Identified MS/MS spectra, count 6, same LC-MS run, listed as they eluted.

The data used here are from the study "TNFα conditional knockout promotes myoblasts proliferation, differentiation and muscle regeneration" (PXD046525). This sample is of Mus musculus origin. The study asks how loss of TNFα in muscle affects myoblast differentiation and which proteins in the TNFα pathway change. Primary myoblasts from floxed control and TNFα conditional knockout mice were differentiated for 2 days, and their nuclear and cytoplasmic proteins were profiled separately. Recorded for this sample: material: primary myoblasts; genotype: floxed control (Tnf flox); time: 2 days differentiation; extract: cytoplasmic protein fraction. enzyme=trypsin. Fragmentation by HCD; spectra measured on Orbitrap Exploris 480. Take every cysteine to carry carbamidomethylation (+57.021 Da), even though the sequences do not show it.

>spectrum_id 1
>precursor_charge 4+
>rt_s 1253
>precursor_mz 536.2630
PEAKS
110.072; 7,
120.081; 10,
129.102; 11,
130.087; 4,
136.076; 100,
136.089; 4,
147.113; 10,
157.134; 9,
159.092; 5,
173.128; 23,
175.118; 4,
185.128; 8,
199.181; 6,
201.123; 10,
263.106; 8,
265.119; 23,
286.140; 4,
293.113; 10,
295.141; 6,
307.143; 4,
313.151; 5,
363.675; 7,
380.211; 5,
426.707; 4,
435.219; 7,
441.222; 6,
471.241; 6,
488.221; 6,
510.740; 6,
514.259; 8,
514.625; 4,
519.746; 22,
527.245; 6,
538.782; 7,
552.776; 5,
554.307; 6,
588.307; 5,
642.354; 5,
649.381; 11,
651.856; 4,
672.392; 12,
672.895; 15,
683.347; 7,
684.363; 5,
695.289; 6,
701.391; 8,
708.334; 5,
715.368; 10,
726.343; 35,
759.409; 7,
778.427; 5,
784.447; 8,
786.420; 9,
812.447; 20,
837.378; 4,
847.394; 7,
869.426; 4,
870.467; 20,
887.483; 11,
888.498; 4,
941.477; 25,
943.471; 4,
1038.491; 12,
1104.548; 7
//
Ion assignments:
- 147.11: y1
- 514.26: y4
- 726.34: y6
- 363.68: y6^2
- 1038.49: y9
- 519.75: y9^2
- 293.11: b2
- 941.48: b9
- 471.24: b9^2
- 1104.55: b10
- 552.78: b10^2
- 129.10: y1-H2O
- 130.09: y1-NH3
- 708.33: y6-H2O
- 837.38: y7-NH3
- 510.74: y9-H2O^2
- 265.12: a2
- 295.14: int. PSQ-H2O
- 313.15: int. PSQ
- 110.07: Imm-H
- 136.08: Imm-Y
Peptide candidates:
1) YEGIRPAPGYPSQPDHTEK [0.90]
Precursor error: +2.4 ppm

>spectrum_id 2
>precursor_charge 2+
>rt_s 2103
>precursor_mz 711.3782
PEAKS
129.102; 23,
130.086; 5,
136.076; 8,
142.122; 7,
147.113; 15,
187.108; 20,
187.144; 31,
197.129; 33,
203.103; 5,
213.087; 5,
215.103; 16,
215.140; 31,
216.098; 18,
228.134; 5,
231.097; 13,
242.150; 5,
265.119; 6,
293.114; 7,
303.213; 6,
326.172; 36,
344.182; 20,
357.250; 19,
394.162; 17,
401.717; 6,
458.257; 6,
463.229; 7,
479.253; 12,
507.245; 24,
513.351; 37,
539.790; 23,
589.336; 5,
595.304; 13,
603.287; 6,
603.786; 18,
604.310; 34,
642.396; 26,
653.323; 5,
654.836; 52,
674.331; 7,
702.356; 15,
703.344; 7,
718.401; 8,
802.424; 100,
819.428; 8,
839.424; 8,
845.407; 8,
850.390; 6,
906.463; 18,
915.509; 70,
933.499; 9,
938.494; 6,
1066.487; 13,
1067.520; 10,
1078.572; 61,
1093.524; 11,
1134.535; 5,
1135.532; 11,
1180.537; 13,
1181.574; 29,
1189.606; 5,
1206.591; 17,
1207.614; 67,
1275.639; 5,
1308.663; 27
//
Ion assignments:
- 147.11: y1
- 303.21: y2
- 513.35: y4
- 642.40: y5
- 802.42: y6
- 401.72: y6^2
- 915.51: y7
- 458.26: y7^2
- 1078.57: y8
- 539.79: y8^2
- 1207.61: y9
- 604.31: y9^2
- 1308.66: y10
- 654.84: y10^2
- 215.14: b2
- 344.18: b3
- 507.25: b4
- 1275.64: b10
- 129.10: y1-H2O
- 130.09: y1-NH3
- 1189.61: y9-H2O
- 595.30: y9-H2O^2
- 197.13: b2-H2O
- 326.17: b3-H2O
- 187.14: a2
- 479.25: a4
- 203.10: int. TE-CO
- 213.09: int. TE-H2O
- 231.10: int. TE
- 265.12: int. EY-CO
- 293.11: int. EY
- 394.16: int. TEY
- 136.08: Imm-Y
Peptide candidates:
1) ITEYLCEPLRK [0.99]
Precursor error: +2.4 ppm
Apparently also in the isolation window: AGLNCSTETMPIK (2+), giving b3 242.15, y3 357.25, y5 589.34, y7 819.43, y8 906.46, y9 1066.49, y10 1180.54

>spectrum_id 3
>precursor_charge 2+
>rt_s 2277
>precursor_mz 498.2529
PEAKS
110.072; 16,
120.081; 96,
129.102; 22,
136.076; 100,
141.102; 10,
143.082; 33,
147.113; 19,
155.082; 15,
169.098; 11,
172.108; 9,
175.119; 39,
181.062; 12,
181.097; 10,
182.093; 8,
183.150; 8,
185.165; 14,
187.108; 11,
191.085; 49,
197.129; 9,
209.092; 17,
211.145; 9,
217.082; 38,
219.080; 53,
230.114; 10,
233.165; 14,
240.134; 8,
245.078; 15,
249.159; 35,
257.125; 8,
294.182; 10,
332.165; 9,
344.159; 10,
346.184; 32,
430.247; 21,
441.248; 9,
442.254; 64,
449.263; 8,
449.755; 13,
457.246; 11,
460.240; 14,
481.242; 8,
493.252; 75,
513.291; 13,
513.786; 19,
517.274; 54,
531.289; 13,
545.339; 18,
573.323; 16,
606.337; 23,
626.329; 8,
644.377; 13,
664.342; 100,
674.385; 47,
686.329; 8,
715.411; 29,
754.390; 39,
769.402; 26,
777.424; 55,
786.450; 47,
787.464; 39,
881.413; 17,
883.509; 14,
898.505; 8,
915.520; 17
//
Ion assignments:
- 175.12: y1
- 517.27: y5
- 664.34: y6
- 777.42: y7
- 219.08: b2
- 332.17: b3
- 191.09: a2
- 120.08: Imm-F
Peptide candidates:
1) SMIFSPASR [0.98]
Precursor error: +0.6 ppm

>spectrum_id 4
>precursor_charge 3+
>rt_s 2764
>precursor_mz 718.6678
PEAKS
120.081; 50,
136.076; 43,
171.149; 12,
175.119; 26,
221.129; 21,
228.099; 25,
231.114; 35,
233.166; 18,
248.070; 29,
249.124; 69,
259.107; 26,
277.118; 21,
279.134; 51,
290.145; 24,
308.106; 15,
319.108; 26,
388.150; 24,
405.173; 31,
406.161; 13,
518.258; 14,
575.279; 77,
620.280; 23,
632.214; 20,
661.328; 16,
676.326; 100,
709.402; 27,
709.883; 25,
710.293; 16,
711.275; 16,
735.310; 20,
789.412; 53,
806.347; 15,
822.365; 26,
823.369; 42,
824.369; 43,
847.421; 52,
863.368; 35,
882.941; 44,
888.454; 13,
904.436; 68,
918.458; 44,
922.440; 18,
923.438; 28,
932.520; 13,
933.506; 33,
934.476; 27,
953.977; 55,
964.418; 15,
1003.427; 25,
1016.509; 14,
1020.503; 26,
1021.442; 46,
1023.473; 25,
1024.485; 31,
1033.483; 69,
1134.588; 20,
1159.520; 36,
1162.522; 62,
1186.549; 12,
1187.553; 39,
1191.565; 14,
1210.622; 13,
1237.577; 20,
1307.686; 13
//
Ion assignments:
- 175.12: y1
- 620.28: y5
- 735.31: y6
- 806.35: y7
- 863.37: y8
- 964.42: y9
- 1021.44: y10
- 518.26: b4
- 575.28: b5
- 1187.55: y12-H2O
- 1003.43: b10-NH3
- 233.17: a2
- 120.08: Imm-F
Peptide candidates:
1) LFQEGSTADALGTGADGQMER [0.90]
Precursor error: +5.6 ppm

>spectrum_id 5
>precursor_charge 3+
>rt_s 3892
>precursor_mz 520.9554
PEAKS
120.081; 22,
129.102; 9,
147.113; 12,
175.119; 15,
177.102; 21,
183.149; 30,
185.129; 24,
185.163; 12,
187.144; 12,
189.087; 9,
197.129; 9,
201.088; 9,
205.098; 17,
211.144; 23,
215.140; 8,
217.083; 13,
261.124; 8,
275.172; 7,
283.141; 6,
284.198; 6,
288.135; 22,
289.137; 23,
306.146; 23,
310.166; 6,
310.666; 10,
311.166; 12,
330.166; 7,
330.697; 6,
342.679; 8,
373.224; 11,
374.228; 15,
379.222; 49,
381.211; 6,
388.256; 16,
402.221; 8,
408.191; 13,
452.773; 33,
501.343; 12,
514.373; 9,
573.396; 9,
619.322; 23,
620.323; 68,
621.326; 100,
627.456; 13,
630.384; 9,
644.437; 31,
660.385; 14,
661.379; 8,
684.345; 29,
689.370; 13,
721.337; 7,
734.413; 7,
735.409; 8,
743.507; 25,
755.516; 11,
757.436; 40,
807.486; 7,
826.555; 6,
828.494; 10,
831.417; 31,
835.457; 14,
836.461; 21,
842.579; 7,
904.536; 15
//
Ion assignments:
- 147.11: y1
- 275.17: y2
- 388.26: y3
- 501.34: y4
- 630.38: y5
- 211.14: b2
- 689.37: b6
- 129.10: y1-H2O
- 183.15: a2
- 120.08: Imm-F
Peptide candidates:
1) IPYFPANQEILQK [0.90]
Precursor error: +6.1 ppm

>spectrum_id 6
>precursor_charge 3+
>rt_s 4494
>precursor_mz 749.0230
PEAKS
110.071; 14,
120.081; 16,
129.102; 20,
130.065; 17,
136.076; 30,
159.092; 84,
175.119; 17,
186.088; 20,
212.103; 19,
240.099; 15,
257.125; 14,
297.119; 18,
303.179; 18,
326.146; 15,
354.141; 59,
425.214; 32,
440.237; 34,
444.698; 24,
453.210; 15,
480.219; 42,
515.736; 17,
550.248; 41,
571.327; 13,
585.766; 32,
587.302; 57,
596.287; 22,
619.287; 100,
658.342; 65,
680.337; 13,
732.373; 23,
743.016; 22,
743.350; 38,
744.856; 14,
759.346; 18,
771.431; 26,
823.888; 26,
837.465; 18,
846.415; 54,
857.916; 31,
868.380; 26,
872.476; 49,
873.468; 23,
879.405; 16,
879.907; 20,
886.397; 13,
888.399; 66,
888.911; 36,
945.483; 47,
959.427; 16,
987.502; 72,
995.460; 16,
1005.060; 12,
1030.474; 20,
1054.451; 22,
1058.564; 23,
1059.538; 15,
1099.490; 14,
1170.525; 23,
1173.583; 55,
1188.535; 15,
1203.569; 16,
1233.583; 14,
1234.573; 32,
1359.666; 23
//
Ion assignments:
- 175.12: y1
- 303.18: y2
- 440.24: y3
- 587.30: y4
- 658.34: y5
- 771.43: y6
- 872.48: y7
- 987.50: y8
- 1173.58: y9
- 1359.67: y10
- 680.34: y10^2
- 744.86: y11^2
- 823.89: y13^2
- 888.40: y14^2
- 1030.47: y18^2
- 186.09: b2
- 257.13: b3
- 886.40: b10
- 879.41: y14-H2O^2
- 879.91: y14-NH3^2
- 240.10: b3-NH3
- 297.12: b4-NH3
- 354.14: b5-NH3
- 453.21: b6-NH3
- 868.38: b10-H2O
- 1054.45: b11-H2O
- 743.02: parent-H2O^3
- 743.35: parent-NH3^3
- 110.07: Imm-H
- 120.08: Imm-F
- 159.09: Imm-W
Peptide candidates:
1) QGAGGVEGTEWWDTLAFHQR [0.99]
Precursor error: +5.5 ppm